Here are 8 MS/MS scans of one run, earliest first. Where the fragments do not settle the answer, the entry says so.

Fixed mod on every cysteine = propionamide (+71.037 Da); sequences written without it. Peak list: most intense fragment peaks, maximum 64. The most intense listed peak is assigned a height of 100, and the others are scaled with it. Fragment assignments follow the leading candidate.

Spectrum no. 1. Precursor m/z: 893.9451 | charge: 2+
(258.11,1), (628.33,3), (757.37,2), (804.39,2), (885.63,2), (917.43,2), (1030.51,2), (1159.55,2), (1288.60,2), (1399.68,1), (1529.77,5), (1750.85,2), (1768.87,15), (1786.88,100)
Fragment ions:
mz,ion
917.43,y8
1030.51,y9
1159.55,y10
1288.60,y11
1529.77,y13
258.11,b2
628.33,b5
757.37,b6
1399.68,y12-NH3
1786.88,prec
Top hit: EQLKEELNENQSTPK [high]
Elemental formula: C74H123N21O30
Monoisotopic mass: 1785.8745 Da
Backbone bonds with an ion: 5 of 14
Measured neutral mass: 1785.876 Da

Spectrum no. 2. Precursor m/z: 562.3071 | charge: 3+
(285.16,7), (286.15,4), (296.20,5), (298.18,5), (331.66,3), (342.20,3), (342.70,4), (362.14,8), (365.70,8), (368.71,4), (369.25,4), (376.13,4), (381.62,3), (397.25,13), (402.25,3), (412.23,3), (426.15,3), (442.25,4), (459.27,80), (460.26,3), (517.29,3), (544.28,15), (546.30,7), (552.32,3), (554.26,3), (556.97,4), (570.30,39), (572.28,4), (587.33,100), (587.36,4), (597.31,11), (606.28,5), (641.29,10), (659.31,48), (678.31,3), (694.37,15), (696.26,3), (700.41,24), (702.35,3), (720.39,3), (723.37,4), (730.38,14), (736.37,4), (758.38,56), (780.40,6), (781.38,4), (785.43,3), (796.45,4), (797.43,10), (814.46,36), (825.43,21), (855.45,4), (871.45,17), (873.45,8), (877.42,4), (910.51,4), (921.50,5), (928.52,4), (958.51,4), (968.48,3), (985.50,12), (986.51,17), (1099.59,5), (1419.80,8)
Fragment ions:
mz,ion
402.25,y3
459.27,y4
587.33,y5
700.41,y6
814.46,y7
694.37,y12++
298.18,b3
397.25,b4
544.28,b5
659.31,b6
758.38,b7
985.50,b9
442.25,y4-NH3
570.30,y5-NH3
342.20,y6-NH3++
797.43,y7-NH3
910.51,y8-NH3
641.29,b6-H2O
921.50,b9-CH4SO
968.48,b9-NH3
369.25,a4
730.38,a7
362.14,int VM[+15.9949]D
572.28,int PLVM[+15.9949]D
Top hit: SPLVM[+15.9949]DVLNIQGVQR [very high]
Elemental formula: C72H125N21O23S
Monoisotopic mass: 1683.8978 Da
Backbone bonds with an ion: 10 of 14
Measured neutral mass: 1683.899 Da

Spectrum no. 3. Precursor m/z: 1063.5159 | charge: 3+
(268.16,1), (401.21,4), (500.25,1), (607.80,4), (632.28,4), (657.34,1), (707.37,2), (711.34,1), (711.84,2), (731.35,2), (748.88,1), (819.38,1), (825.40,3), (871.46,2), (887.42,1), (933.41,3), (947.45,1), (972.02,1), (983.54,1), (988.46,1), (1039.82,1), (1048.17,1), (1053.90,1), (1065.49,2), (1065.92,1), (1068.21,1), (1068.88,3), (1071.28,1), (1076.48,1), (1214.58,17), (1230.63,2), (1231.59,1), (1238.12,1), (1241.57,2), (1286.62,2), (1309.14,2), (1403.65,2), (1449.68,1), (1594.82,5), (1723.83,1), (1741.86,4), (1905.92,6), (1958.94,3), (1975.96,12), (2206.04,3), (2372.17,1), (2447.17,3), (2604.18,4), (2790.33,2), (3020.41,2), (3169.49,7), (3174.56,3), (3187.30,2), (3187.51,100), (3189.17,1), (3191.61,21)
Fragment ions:
mz,ion
825.40,y8
711.34,y14++
2206.04,y23
2447.17,y26
983.54,b10
1403.65,y14-H2O
2372.17,y25-H2O
711.84,y14++ 13C
Top hit: GQVSWALGALSSGGPGTQLPEGQQGPPAGCPGR [low]
Measured neutral mass: 3187.526 Da

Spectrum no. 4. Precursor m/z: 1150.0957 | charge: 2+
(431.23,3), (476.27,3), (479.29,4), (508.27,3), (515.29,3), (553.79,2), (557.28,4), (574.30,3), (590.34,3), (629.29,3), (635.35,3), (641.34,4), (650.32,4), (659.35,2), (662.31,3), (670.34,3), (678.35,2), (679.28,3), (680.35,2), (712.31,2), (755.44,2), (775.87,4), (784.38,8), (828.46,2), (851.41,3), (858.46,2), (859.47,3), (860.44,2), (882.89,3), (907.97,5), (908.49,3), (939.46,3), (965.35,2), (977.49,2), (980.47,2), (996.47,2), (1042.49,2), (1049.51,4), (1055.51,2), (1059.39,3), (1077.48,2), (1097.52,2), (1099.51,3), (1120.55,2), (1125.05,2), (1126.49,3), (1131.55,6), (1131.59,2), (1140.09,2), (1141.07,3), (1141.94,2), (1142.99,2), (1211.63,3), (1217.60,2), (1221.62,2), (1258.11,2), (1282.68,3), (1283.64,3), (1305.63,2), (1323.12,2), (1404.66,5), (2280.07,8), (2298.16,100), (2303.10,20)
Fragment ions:
mz,ion
860.44,y8
1131.59,y11
784.38,b9
1141.07,prec-H2O++
Top hit: LDSGLGPGSPLSSISAPISTDATR [low]
Measured neutral mass: 2298.177 Da

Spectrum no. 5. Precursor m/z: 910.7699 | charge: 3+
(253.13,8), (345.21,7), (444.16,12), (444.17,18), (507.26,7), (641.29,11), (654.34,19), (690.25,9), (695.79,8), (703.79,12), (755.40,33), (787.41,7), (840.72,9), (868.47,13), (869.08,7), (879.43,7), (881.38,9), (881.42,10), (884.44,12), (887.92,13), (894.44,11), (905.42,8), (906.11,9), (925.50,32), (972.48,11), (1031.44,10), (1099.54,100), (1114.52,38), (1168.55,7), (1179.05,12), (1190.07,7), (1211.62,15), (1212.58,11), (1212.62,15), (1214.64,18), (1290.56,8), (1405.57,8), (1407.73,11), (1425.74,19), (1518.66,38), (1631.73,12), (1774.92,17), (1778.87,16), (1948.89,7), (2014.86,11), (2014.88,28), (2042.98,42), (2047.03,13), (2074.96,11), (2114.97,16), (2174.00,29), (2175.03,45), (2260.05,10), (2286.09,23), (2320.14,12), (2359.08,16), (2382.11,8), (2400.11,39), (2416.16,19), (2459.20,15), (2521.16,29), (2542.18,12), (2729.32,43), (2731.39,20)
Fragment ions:
mz,ion
654.34,y6
755.40,y7
868.47,y8
925.50,y9
1099.54,y10
1212.62,y11
1778.87,y16
2042.98,y18
2174.00,y19
2416.16,y21
444.17,b4
1405.57,b12
1518.66,b13
1631.73,b14
881.42,y16-NH3++
Top hit: ADQELMTYSHDNIICGITSVSFSK [very high]
Elemental formula: C117H184N30O41S2
Monoisotopic mass: 2729.2677 Da
Backbone bonds with an ion: 12 of 23
Measured neutral mass: 2729.288 Da

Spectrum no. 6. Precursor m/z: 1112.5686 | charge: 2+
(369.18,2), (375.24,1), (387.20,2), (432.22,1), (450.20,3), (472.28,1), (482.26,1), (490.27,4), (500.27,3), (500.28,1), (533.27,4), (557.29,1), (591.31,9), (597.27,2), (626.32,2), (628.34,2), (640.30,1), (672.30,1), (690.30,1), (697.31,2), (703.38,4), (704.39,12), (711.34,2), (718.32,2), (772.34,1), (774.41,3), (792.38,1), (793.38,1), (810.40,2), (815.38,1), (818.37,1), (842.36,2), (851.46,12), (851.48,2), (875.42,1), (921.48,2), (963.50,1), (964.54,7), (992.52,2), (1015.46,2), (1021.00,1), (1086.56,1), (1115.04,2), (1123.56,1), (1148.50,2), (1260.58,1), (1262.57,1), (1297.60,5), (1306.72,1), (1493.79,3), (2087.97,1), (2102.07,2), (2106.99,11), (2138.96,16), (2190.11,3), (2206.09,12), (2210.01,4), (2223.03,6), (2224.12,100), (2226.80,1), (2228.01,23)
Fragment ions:
mz,ion
490.27,y4
591.31,y5
704.39,y6
851.46,y7
964.54,y8
1493.79,y13
500.27,b5
557.29,b6
818.37,b8
1260.58,b12
369.18,b4-H2O
482.26,b5-H2O
1015.46,b10-H2O
2224.12,prec
Top hit: IADSIGCSTNNILFLTDVTR [high]
Elemental formula: C95H158N26O33S
Monoisotopic mass: 2223.1205 Da
Backbone bonds with an ion: 9 of 19
Measured neutral mass: 2223.123 Da

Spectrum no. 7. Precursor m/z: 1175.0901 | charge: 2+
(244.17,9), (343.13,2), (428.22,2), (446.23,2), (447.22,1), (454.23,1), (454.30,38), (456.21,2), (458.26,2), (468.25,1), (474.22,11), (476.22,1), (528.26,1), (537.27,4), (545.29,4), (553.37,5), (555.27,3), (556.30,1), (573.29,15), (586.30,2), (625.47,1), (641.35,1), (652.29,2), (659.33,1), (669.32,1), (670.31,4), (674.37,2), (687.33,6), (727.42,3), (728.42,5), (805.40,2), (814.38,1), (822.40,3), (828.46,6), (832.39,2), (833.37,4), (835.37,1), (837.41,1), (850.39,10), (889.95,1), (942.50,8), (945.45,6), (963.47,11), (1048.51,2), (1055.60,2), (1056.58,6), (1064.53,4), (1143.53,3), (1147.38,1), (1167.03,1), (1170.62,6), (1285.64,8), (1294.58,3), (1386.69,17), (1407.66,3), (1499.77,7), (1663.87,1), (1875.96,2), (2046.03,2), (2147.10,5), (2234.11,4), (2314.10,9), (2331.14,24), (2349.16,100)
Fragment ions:
mz,ion
244.17,y2
454.30,y4
553.37,y5
727.42,y6
828.46,y7
942.50,y8
1055.60,y9
1170.62,y10
1285.64,y11
1386.69,y12
1499.77,y13
1875.96,y16
2046.03,y18
2147.10,y19
2234.11,y20
474.22,b5
573.29,b6
687.33,b7
850.39,b8
963.47,b9
1064.53,b10
1294.58,b12
1407.66,b13
343.13,b4-H2O
456.21,b5-H2O
555.27,b6-H2O
669.32,b7-H2O
670.31,b7-NH3
832.39,b8-H2O
833.37,b8-NH3
945.45,b9-H2O
446.23,a5
545.29,a6
659.33,a7
822.40,a8
2349.16,prec
Top hit: DSTGLVNYLTDDLNTCVPLPK [very high]
Elemental formula: C102H165N25O36S
Monoisotopic mass: 2348.1570 Da
Backbone bonds with an ion: 17 of 20
Measured neutral mass: 2348.166 Da

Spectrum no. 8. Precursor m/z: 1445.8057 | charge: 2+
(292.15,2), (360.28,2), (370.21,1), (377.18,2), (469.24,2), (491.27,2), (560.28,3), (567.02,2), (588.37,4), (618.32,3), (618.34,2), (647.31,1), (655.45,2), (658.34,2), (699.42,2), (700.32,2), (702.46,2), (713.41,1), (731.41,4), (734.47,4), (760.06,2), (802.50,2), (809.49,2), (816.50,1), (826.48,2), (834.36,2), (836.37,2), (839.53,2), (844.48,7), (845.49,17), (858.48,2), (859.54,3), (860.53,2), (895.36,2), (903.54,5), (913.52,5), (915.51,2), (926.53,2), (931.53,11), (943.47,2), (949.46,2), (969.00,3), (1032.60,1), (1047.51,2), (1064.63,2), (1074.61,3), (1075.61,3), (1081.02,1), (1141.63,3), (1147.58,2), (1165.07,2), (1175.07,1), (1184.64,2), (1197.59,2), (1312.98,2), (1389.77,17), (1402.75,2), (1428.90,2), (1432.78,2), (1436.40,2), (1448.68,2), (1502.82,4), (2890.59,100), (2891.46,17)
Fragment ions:
mz,ion
588.37,y5
802.50,y7
859.54,y8
1074.61,y10
1389.77,y13
377.18,b3
618.32,b5
731.41,b6
844.48,b7
931.53,b8
1402.75,b13
826.48,b7-H2O
913.52,b8-H2O
1184.64,b11-H2O
816.50,a7
2890.59,prec
370.21,int QLQ
1075.61,y10 13C
Top hit: TFQLQLLSPSSSIVPAFNTGTITQVIK [high]
Elemental formula: C132H216N32O40
Monoisotopic mass: 2889.5852 Da
Backbone bonds with an ion: 11 of 26
Measured neutral mass: 2889.597 Da

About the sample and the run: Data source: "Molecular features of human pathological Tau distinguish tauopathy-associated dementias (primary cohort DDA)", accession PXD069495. organism=Homo sapiens. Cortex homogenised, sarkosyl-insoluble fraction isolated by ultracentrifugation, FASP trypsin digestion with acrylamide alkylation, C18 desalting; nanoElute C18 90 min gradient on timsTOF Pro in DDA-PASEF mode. Experimental condition: material: cerebral cortex; clinical group: chronic traumatic encephalopathy; extract: sarkosyl-insoluble fraction. The digesting enzyme was trypsin. Instrument of acquisition: timsTOF Pro.